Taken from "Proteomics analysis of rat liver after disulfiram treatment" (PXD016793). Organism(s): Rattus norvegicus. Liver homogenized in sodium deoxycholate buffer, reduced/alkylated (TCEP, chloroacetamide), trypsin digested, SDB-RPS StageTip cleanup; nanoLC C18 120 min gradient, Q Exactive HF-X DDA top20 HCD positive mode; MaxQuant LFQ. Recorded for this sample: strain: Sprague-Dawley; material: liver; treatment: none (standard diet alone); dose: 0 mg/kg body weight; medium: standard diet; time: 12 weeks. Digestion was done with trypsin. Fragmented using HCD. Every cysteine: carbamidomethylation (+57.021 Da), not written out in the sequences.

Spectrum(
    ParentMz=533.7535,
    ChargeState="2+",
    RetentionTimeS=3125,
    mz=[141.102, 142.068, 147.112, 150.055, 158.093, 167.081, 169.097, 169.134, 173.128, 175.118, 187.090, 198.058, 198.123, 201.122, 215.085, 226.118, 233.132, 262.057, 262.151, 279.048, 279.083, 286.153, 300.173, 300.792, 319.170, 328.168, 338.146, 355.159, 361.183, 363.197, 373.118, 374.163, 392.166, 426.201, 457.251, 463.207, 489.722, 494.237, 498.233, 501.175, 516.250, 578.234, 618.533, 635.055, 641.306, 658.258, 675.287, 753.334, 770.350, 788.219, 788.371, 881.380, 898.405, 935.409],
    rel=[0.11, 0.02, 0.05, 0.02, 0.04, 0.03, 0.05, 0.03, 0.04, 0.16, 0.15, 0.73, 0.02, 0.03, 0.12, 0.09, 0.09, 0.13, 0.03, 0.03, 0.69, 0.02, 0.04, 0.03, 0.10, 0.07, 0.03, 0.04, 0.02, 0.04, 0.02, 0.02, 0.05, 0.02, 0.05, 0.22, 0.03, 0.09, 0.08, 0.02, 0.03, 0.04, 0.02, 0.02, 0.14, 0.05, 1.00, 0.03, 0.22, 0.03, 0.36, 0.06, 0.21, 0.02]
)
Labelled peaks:
175.118,y1 +R
262.151,y2 +S
363.197,y3 +T
494.237,y4 +M
641.306,y5 +F
770.350,y6 +E
898.405,y7 +Q
498.233,y8 2+ +P
169.097,b2 +AP
426.201,b4 +QE
158.093,y1-NH3
881.380,y7-NH3
489.722,y8-NH3 2+
141.102,a2
355.159,internal PQE
Match: APQEFMTSR (99%)
Mods: none
Mass error: +1.0 ppm
Share of listed intensity explained: 22%
Protein: ADP-dependent glucokinase (Adpgk, G3V784)
Position in protein: 429-437
Measured neutral mass: 1065.492 Da
Residues the ladder does not order: none
Probably mixed in: M[Oxidation]MIPDCQR/2 at m/z 533.73, with b2 279.083, b3 392.166, y3 463.207, y4 578.234, y5 675.287, y6 788.371